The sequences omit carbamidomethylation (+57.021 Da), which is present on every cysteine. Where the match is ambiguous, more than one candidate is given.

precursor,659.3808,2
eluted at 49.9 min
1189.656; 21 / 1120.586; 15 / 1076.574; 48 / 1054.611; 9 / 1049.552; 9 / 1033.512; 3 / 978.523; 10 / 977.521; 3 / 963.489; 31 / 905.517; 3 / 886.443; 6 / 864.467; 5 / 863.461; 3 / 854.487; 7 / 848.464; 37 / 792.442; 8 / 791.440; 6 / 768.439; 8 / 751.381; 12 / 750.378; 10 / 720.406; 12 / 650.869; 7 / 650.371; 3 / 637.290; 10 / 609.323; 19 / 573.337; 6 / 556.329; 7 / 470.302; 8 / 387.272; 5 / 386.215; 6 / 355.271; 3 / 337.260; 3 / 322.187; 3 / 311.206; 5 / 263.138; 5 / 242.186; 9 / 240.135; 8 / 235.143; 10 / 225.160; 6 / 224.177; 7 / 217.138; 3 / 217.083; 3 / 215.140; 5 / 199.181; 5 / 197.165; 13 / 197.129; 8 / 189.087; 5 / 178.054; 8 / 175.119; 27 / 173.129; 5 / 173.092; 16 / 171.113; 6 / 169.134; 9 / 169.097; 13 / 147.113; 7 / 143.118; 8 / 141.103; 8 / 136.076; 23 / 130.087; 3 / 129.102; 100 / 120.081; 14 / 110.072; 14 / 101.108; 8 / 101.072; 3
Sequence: KLLDGAFGEVLR
Confidence in the match: almost certain
Modifications: none
Intensity explained: 37%
Measured neutral mass: 1316.747 Da
Annotated peaks:
1189.656; 21 [y11] / 1120.586; 15 [?] / 1076.574; 48 [y10] / 1054.611; 9 [?] / 1049.552; 9 [?] / 1033.512; 3 [?] / 978.523; 10 [?] / 977.521; 3 [?] / 963.489; 31 [y9] / 905.517; 3 [?] / 886.443; 6 [?] / 864.467; 5 [?] / 863.461; 3 [?] / 854.487; 7 [?] / 848.464; 37 [y8] / 792.442; 8 [?] / 791.440; 6 [y7] / 768.439; 8 [?] / 751.381; 12 [?] / 750.378; 10 [?] / 720.406; 12 [y6] / 650.869; 7 [parent-NH3 2+] / 650.371; 3 [parent-H2O 2+] / 637.290; 10 [?] / 609.323; 19 [?] / 573.337; 6 [y5] / 556.329; 7 [?] / 470.302; 8 [b4] / 387.272; 5 [y3] / 386.215; 6 [?] / 355.271; 3 [b3] / 337.260; 3 [b3-H2O] / 322.187; 3 [?] / 311.206; 5 [?] / 263.138; 5 [?] / 242.186; 9 [b2] / 240.135; 8 [?] / 235.143; 10 [?] / 225.160; 6 [b2-NH3] / 224.177; 7 [b2-H2O] / 217.138; 3 [?] / 217.083; 3 [?] / 215.140; 5 [?] / 199.181; 5 [?] / 197.165; 13 [?] / 197.129; 8 [?] / 189.087; 5 [?] / 178.054; 8 [?] / 175.119; 27 [y1] / 173.129; 5 [?] / 173.092; 16 [?] / 171.113; 6 [?] / 169.134; 9 [?] / 169.097; 13 [?] / 147.113; 7 [?] / 143.118; 8 [?] / 141.103; 8 [?] / 136.076; 23 [?] / 130.087; 3 [?] / 129.102; 100 [?] / 120.081; 14 [imm(F)] / 110.072; 14 [?] / 101.108; 8 [a1] / 101.072; 3 [?]

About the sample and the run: The digesting enzyme was trypsin. Which instrument? Q Exactive HF.